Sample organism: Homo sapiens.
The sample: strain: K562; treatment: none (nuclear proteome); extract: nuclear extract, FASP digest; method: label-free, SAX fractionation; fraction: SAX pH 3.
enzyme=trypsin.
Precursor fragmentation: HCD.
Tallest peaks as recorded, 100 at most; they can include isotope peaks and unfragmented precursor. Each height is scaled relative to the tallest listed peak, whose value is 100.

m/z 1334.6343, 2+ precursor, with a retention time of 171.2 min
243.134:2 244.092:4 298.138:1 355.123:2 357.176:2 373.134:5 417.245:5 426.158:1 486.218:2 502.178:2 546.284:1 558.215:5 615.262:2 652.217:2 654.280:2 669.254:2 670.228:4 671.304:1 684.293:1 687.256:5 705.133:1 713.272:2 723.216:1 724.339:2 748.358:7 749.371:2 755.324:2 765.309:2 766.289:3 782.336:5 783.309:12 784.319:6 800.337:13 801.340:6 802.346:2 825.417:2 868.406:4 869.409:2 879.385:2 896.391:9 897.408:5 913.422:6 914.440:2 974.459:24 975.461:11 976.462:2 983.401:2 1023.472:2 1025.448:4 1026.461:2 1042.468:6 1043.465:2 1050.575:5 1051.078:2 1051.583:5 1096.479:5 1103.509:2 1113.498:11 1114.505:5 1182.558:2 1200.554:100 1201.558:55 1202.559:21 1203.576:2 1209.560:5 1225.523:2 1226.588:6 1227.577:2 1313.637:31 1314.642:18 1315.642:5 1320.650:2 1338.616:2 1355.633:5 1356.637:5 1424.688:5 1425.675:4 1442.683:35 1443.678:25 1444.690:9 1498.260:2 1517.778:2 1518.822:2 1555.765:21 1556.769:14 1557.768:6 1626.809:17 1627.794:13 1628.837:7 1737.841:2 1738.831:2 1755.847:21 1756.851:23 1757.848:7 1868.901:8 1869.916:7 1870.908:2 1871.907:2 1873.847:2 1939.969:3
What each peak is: 417.25 = y(3), 546.28 = y(4), 748.36 = y(6), 974.46 = y(8), 1103.51 = y(9), 1200.55 = y(10), 1313.64 = y(11), 1442.68 = y(12), 1555.77 = y(13), 1626.81 = y(14), 1755.85 = y(15), 1939.97 = y(17), 243.13 = b(2), 357.18 = b(3), 486.22 = b(4), 615.26 = b(5), 800.34 = b(7), 913.42 = b(8), 1042.47 = b(9), 1113.50 = b(10), 1226.59 = b(11), 1355.63 = b(12), 1737.84 = y(15)-H2O, 782.34 = b(7)-H2O, 783.31 = b(7)-NH3, 896.39 = b(8)-NH3, 1025.45 = b(9)-NH3, 1096.48 = b(10)-NH3, 1209.56 = b(11)-NH3, 1338.62 = b(12)-NH3, 244.09 = internal EN, 298.14 = internal PEA, 355.12 = internal ENE-H2O, 373.13 = internal ENE, 502.18 = internal ENEE, 671.30 = internal PEAMEL, 784.32 = b(7)-NH3 isotope, 801.34 = b(7) isotope, 802.35 = b(7) 2nd isotope, 975.46 = y(8) isotope, 976.46 = y(8) 2nd isotope, 1043.47 = b(9) isotope, 1114.51 = b(10) isotope, 1201.56 = y(10) isotope, 1202.56 = y(10) 2nd isotope, 1314.64 = y(11) isotope, 1315.64 = y(11) 2nd isotope, 1356.64 = b(12) isotope, 1443.68 = y(12) isotope, 1444.69 = y(12) 2nd isotope, 1556.77 = y(13) isotope, 1557.77 = y(13) 2nd isotope, 1738.83 = y(15)-H2O isotope, 1756.85 = y(15) isotope, 1757.85 = y(15) 2nd isotope
Proposed sequence: IENEENAIEAIELPEPEAMELER (confident)
Modifications: none
Chemical formula: C113H182N28O44S
Theoretical neutral mass: 2667.2585 Da
Precursor mass error: -1.7 ppm
Backbone bonds with an ion: 17 of 22
Source protein: Small subunit processome component 20 homolog (UTP20, O75691)
Residues: 1698-1720
Protein's organism: Homo sapiens
Precursor neutral mass: 2667.254 Da
Stretches of unproven order: I1-E2, P16-E17, A18-M19, L21-R23